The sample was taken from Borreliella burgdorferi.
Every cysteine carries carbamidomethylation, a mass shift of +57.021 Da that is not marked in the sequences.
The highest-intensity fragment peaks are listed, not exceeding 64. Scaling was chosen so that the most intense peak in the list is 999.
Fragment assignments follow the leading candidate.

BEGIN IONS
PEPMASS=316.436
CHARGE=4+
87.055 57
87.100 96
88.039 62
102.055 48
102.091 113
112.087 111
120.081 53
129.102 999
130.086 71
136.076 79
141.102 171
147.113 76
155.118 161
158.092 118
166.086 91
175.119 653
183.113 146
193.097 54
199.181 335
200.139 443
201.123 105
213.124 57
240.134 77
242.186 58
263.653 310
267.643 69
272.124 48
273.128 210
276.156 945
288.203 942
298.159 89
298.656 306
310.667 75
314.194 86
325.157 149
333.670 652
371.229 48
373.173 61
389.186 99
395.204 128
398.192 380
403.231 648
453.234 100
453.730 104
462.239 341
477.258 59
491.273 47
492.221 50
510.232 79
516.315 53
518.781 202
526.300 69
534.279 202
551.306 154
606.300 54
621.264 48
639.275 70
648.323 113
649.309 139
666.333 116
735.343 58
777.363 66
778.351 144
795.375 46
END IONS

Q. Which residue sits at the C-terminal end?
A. The residue is arginine (R).

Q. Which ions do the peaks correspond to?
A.
mz,ion
175.119,y1
551.306,y4
276.156,y4^2+
666.333,y5
333.670,y5^2+
795.375,y6
398.192,y6^2+
462.239,y7^2+
518.781,y8^2+
158.092,y1-NH3
314.194,y2-NH3
477.258,y3-NH3
534.279,y4-NH3
267.643,y4-NH3^2+
649.309,y5-NH3
325.157,y5-NH3^2+
777.363,y6-H2O
778.351,y6-NH3
389.186,y6-H2O^2+
453.234,y7-H2O^2+
453.730,y7-NH3^2+
199.181,a2
242.186,LK internal
371.229,LKE internal
373.173,KEN(deam) internal
492.221,N(deam)GYR internal
102.055,imm. E
112.087,imm. R-NH3
136.076,imm. Y

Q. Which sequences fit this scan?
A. LILKEN(deam)GYRR
Chance of being right: 0.99
Close rivals: none close

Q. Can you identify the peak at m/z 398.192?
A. Ion: y6^2+. m/z: 398.192. Corresponds to the last 6 residues (ENGYRR), charge 2+.

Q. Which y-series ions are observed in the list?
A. y1, y4, y5, y6, y7 and y8.